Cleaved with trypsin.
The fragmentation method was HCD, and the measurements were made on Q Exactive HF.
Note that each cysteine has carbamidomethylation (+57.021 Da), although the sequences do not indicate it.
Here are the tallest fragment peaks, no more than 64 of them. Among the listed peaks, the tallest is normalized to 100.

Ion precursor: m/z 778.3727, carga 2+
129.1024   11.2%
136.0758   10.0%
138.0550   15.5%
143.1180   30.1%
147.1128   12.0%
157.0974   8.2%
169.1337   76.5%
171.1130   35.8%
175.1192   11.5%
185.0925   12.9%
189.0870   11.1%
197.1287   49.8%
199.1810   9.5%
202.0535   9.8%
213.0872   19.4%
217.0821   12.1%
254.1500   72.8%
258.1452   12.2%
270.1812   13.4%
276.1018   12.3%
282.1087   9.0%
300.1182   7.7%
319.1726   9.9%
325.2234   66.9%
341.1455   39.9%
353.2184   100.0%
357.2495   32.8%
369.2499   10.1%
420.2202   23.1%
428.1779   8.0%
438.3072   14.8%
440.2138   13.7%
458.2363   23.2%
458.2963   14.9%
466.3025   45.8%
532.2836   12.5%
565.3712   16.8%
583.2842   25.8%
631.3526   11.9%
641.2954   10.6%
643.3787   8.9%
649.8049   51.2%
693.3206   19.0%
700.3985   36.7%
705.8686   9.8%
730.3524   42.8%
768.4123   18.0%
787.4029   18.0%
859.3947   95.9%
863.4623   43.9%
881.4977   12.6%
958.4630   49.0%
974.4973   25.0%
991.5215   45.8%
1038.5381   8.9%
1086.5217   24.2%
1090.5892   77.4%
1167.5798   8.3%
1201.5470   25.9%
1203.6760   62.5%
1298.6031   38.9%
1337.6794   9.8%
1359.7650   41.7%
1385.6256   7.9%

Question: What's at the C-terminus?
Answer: Arginine [R].

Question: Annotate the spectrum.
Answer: 136.0758 (Imm-Y); 143.1180 (a2); 171.1130 (b2); 175.1192 (y1); 258.1452 (b3); 282.1087 (int. SPD-H2O); 300.1182 (int. SPD); 319.1726 (y3); 341.1455 (int. PDQ); 420.2202 (y4); 428.1779 (int. SPDQ); 440.2138 (int. PDQV); 583.2842 (y5); 641.2954 (y11-NH3++); 649.8049 (y11++); 693.3206 (y12++); 730.3524 (y6); 859.3947 (y7); 958.4630 (y8); 1086.5217 (y9); 1201.5470 (y10); 1298.6031 (y11); 1385.6256 (y12)

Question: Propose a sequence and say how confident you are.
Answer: GLSPDQVEFYTSGR - 0.99